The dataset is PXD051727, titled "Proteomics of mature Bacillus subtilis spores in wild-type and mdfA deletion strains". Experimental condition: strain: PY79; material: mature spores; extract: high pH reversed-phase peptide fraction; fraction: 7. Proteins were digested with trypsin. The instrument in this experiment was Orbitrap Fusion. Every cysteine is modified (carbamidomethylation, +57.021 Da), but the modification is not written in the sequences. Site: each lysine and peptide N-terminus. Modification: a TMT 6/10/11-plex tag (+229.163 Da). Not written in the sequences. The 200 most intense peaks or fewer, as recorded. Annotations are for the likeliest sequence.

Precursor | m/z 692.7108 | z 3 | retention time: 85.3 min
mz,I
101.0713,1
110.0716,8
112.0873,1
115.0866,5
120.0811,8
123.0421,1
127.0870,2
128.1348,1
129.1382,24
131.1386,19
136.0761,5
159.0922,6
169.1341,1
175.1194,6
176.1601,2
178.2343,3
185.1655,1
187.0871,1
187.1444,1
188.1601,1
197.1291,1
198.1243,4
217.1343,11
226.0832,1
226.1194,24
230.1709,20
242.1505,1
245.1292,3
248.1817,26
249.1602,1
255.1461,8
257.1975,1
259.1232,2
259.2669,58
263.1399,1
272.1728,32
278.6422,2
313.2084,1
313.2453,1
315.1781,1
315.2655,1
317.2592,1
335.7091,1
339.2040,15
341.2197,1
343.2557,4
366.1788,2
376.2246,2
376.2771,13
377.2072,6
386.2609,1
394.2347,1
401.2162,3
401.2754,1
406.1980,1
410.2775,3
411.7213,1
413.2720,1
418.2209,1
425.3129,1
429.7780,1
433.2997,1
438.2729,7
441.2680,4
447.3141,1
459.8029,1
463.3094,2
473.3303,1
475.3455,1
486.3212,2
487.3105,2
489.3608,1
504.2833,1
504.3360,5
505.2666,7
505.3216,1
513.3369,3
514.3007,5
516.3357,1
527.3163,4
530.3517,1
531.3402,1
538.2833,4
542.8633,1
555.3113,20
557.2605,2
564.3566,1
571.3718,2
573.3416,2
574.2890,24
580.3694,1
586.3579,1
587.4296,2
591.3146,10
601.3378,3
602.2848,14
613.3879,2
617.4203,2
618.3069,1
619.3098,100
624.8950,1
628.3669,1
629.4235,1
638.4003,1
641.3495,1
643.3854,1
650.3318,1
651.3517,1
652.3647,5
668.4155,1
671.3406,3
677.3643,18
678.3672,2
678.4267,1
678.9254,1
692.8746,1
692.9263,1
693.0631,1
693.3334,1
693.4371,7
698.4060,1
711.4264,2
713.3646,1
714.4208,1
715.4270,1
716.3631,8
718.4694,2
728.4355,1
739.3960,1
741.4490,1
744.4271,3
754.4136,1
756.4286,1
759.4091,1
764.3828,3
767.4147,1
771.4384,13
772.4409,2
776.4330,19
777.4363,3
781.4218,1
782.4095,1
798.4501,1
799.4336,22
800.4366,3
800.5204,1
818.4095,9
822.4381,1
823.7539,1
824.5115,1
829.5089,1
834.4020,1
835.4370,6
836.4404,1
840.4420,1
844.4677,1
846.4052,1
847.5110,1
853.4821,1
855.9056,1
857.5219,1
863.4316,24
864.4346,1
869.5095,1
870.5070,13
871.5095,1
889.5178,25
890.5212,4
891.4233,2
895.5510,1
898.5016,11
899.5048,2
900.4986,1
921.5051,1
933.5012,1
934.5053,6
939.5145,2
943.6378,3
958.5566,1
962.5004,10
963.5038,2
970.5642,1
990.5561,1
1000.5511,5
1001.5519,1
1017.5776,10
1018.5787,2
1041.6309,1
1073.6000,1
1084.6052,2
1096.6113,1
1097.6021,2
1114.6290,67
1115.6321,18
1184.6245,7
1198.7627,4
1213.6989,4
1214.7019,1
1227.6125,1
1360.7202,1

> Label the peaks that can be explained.
101.0713: immonium Q; 112.0873: immonium R-17; 120.0811: immonium F; 128.1348: reporter ion; 129.1382: reporter ion; 131.1386: reporter ion; 136.0761: immonium Y; 169.1341: int(VP-28); 175.1194: y1; 197.1291: int(VP); 198.1243: int(PQ-28); 217.1343: int(PF-28); 226.1194: int(PQ); 230.1709: whole tag; 242.1505: int(QL); 245.1292: int(PF); 255.1461: y2-17; 263.1399: int(VY); 272.1728: y2; 339.2040: int(PQL); 341.2197: int(QLV); 376.2246: int(LVY); 377.2072: b1; 401.2162: y3; 406.1980: int(YIE); 438.2729: int(VPQL); 441.2680: b2-64; 504.2833: int(QLVY); 505.2666: b2; 514.3007: y4; 555.3113: b3-64; 591.3146: a3; 601.3378: int(PQLVY); 602.2848: b3-17; 619.3098: b3; 652.3647: b4-64; 677.3643: y5; 678.3672: y5 isotope; 714.4208: int(PQLVYI); 716.3631: b4; 759.4091: y6-17; 776.4330: y6; 777.4363: y6 isotope; 799.4336: b5-64; 800.4366: b5-64 isotope; 835.4370: a5; 836.4404: a5 isotope; 846.4052: b5-17; 863.4316: b5; 864.4346: b5 isotope; 889.5178: y7; 890.5212: y7 isotope; 898.5016: b6-64; 899.5048: b6-64 isotope; 934.5053: a6; 962.5004: b6; 963.5038: b6 isotope; 1000.5511: y8-17; 1001.5519: y8-17 isotope; 1017.5776: y8; 1018.5787: y8 isotope; 1096.6113: y9-18; 1097.6021: y9-17; 1114.6290: y9; 1115.6321: y9 isotope; 1213.6989: y10; 1214.7019: y10 isotope

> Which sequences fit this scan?
M(ox)QNPFVPQLVYIEPR (confidence 0.99)

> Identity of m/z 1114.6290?
m/z 1114.6290 is due to y9, that is, the last 9 residues (PQLVYIEPR), charge 1+.

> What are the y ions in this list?
y1, y2, y3, y4, y5, y6, y7, y8, y9 and y10.